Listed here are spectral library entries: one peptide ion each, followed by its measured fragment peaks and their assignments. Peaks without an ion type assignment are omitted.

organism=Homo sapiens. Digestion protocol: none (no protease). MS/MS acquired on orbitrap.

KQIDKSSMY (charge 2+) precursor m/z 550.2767
84.044 4 immonium Q-17
84.081 100 immonium K-17
86.097 6 immonium L/I
101.071 8 immonium Q
101.108 9 a1
104.053 15 immonium M
136.076 16 immonium Y
182.081 25 y1
239.149 10 b2-18
240.134 16 b2-17
257.161 6 b2
313.120 7 y2
352.234 2 b3-18
370.246 5 b3
485.269 6 b4
613.363 4 b5
615.277 4 y5
730.304 11 y6
843.387 24 y7
954.422 14 y8-17
971.438 8 y8
Estimated probability: 0.99